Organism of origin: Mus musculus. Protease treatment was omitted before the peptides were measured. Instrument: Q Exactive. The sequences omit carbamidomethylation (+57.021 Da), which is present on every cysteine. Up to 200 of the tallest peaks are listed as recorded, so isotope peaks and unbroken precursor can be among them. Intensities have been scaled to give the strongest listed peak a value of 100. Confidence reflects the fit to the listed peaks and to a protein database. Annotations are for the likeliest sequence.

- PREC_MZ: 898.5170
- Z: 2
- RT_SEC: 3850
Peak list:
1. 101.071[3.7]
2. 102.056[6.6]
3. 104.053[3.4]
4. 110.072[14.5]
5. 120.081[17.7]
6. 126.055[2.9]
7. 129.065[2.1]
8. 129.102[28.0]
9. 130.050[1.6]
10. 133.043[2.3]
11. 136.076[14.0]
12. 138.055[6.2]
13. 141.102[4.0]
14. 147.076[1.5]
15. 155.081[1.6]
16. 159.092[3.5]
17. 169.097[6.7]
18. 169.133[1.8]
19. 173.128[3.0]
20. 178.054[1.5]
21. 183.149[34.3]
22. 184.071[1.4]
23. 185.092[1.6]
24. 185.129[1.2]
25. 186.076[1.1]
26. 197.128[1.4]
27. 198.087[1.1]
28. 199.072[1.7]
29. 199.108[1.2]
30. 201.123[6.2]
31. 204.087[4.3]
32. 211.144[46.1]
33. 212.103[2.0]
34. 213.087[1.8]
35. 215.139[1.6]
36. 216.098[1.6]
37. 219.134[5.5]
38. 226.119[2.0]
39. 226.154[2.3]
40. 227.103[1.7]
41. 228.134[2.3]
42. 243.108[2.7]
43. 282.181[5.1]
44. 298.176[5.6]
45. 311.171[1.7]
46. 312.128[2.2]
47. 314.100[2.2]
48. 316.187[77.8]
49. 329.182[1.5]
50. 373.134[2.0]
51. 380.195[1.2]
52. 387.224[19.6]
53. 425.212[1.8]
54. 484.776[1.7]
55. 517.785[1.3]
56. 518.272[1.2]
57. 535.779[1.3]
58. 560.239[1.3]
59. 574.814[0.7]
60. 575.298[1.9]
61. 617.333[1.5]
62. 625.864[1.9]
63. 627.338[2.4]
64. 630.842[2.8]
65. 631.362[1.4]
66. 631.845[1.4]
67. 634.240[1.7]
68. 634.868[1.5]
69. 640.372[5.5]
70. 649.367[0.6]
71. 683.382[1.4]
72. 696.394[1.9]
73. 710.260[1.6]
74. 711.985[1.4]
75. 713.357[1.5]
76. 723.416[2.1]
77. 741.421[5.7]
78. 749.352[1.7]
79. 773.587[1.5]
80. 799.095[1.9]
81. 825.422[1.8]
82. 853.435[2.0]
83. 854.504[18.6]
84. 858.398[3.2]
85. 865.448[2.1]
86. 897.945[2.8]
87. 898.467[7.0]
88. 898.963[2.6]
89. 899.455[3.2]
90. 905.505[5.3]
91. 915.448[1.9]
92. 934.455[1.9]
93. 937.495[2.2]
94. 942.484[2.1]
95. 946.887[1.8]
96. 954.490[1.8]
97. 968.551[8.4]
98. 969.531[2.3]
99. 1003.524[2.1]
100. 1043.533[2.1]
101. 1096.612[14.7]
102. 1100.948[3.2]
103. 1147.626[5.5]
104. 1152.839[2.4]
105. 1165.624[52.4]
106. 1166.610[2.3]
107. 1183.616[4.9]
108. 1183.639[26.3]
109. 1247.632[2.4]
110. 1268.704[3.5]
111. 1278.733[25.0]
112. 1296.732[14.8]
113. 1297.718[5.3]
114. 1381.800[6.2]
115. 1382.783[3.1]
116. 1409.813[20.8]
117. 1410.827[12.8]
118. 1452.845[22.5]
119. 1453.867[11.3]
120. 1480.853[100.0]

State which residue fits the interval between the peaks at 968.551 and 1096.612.
The residue matching the gap of 128.061 is glutamine (Q), residue mass 128.059.

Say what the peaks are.
a2 101.071; imm E 102.056; b2 129.065; int AP-CO 141.102; int AP 169.097; int PL-CO 183.149; int LA 185.129; int IT-H2O 197.128; int QS-H2O 198.087; y2-H2O 201.123; int PL 211.144; int IT 215.139; int QS 216.098; y2 219.134; int IN 228.134; int NQ 243.108; int LAP 282.181; y3-H2O 298.176; int TIN-H2O 311.171; y3 316.187; int TIN 329.182; y4 387.224; b9(2+) 484.776; b6 640.372; b13-H2O(2+) 696.394; b7-H2O 723.416; b7 741.421; b8 854.504; b9 968.551; b10 1096.612; b11-H2O 1165.624; b11-NH3 1166.610; b11 1183.639; b12-H2O 1278.733; b12 1296.732; b13 1409.813; b13 iso1 1410.827; a14 1452.845; b14 1480.853

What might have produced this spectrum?
AGIREITINQSLLAPLS
Estimated confidence: very strong
Other possibilities: none close